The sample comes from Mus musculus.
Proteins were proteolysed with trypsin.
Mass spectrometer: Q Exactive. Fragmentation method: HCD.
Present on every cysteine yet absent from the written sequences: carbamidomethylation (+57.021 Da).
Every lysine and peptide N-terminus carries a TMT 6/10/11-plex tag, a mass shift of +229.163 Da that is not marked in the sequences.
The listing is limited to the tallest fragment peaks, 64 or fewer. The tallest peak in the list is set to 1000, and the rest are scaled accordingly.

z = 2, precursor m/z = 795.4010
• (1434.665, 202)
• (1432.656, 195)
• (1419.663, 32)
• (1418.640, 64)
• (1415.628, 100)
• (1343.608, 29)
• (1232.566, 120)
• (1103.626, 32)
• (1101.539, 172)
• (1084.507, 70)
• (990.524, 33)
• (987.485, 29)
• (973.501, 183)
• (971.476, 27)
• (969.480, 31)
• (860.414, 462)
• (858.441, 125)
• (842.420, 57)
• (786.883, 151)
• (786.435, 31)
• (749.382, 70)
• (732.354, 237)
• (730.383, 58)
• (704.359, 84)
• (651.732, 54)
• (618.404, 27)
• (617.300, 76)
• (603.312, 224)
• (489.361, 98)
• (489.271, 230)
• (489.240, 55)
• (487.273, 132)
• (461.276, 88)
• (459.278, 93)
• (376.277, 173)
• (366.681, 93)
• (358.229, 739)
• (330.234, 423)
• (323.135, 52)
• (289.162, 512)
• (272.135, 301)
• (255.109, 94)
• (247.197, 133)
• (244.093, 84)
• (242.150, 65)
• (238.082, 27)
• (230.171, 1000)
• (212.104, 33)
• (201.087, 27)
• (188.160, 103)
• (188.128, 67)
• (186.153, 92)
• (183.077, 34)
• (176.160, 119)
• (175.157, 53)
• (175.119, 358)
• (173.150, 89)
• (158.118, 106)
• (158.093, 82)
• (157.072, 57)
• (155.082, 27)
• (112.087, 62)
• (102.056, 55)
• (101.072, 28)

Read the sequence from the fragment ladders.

The precursor's neutral mass is 1588.787 Da, given m/z 795.4010 and charge 2+.

y series from the C-terminal end, starting value H2O + H+ (19.018):
y1 175.119: +156.101 = R
y2 289.162: +114.043 = N
y4 489.240: +200.078 = perhaps A + E (order unknown)
y5 617.300: +128.060 = Q
y6 730.383: +113.083 = L/I
y7 858.441: +128.058 = Q
y8 987.485: +129.044 = E
y10 1232.566: +245.081 = perhaps M + N (order unknown)
Last y ion to MH+: 357.23 = Q with the terminal +229.16

Stepping through the b ions from the N-terminus, beginning from a proton (1.007):
b1 358.229: +357.222 = Q with the terminal +229.16
b2 489.271: +131.042 = M
b3 603.312: +114.041 = N
b4 732.354: +129.042 = E
b5 860.414: +128.060 = Q
b6 973.501: +113.087 = L/I

The steps fix QMNEQLQ(200.078 Da)NR, where a mass stands for residues that they leave open. Each L may be isoleucine.

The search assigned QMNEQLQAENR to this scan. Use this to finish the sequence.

200.078: AE, 200.080 by calculation
The whole peptide comes to 1588.783 Da, against 1588.787 measured.

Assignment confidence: very strong, 99%
Assignments: 230.171 whole tag | 358.229 b1 | 289.162 y2 | 860.414 b5 | 330.234 a1 | 175.119 y1 | 272.135 y2-17 | 732.354 b4 | 489.271 b2 | 603.312 b3 | 973.501 b6 | 786.883 p-17^2+ | 858.441 y7 | 1232.566 y10 | 461.276 a2 | 244.093 internal NE | 704.359 a4 | 158.093 y1-17 | 617.300 y5 | 1084.507 y9-17 | 242.150 internal QL | 112.087 imm R-17 | 730.383 y6 | 489.240 y4 | 102.056 imm E | 183.077 internal AE-18 | 969.480 y8-18 | 987.485 y8 | 101.072 imm Q | 201.087 internal AE